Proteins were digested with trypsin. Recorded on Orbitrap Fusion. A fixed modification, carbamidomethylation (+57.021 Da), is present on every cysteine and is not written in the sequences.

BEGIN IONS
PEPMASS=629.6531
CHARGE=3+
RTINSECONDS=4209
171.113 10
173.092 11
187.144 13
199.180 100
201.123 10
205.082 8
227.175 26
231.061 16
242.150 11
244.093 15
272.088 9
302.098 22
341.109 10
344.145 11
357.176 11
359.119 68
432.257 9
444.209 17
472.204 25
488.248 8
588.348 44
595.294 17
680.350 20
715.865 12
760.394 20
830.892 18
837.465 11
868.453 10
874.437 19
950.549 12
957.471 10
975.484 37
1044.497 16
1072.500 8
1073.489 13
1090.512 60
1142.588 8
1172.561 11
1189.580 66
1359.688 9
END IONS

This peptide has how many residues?
18 residues in total.

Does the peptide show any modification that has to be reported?
No.

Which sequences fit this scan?
LLDDAGIVDTNGDGVREK
Probability: 0.99
Other candidates: none

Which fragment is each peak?
  171.113 internal GI
  199.180 a2
  227.175 b2
  231.061 internal DD
  242.150 internal AGI
  244.093 internal DAG
  302.098 internal DDA
  344.145 internal LDD
  357.176 internal DAGI
  359.119 internal DDAG
  432.257 y3
  488.248 y9++
  588.348 y5
  595.294 y11++
  680.350 y13++
  715.865 y14++
  760.394 y7
  830.892 y16++
  874.437 y8
  957.471 y9-H2O
  975.484 y9
  1072.500 y10-H2O
  1073.489 y10-NH3
  1090.512 y10
  1172.561 y11-NH3
  1189.580 y11
  1359.688 y13

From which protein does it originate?
Peptide/opine/nickel uptake family ABC transporter, periplasmic substrate-binding protein (SPO2814, Q5LPN4, Ruegeria pomeroyi), residues 378 to 395.

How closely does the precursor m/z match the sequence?
Since the calculated m/z is 629.6533, the error works out to -0.4 ppm.

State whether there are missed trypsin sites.
Uncut after R16; total 1.

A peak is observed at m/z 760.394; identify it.
The signal at m/z 760.394 corresponds to y7, namely the last 7 residues (GDGVREK), charge 1+.